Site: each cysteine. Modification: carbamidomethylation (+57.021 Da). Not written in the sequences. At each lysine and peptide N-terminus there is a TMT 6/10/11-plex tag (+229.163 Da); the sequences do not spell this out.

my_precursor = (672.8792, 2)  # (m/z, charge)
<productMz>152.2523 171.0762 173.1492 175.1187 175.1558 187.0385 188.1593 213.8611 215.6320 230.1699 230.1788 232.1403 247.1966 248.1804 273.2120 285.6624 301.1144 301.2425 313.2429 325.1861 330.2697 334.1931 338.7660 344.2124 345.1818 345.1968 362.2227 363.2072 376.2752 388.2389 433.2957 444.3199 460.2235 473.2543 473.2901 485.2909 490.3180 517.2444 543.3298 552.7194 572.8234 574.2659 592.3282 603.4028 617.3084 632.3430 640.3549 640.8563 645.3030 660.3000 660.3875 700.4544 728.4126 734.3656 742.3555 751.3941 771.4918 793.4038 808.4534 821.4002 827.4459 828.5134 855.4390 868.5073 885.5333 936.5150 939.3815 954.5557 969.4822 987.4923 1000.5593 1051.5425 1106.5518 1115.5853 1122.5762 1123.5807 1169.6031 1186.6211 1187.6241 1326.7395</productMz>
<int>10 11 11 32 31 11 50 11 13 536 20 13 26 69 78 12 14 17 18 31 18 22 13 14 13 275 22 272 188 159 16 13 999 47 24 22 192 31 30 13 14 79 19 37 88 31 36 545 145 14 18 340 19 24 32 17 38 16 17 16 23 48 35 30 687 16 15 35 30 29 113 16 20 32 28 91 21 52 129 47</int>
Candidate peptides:
- DN[Deamidated]GGAPINK | near certain
PTMs: deamidation on N2
Theoretical neutral mass: 1343.7451 Da
Mass error: -0.9 ppm
Share of listed intensity explained: 62%
Protein: Fibronectin type-III domain-containing protein 3A (Fndc3a, Q8BX90)
Organism: Mus musculus
Order not fixed by the main ion series: none
Annotated peaks: 376.2752 [y1+], 490.3180 [y2+], 603.4028 [y3+], 700.4544 [y4+], 771.4918 [y5+], 828.5134 [y6+], 885.5333 [y7+], 1000.5593 [y8+], 345.1968 [b1+], 460.2235 [b2+], 517.2444 [b3+], 574.2659 [b4+], 645.3030 [b5+], 742.3555 [b6+], 855.4390 [b7+], 969.4822 [b8+], 473.2901 [y2-NH3+], 868.5073 [y7-NH3+], 617.3084 [a5+], 827.4459 [a7+], 301.1144 [N[Deamidated]GGA internal], 325.1861 [PIN internal], 230.1699 [cleaved tag]

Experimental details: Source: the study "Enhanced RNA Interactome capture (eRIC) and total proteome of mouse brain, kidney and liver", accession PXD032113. The analysed material came from Mus musculus. Recorded for this sample: strain: C57BL/6J; genotype: wild type. The digesting enzyme was trypsin. Instrument of acquisition: Orbitrap Fusion Lumos.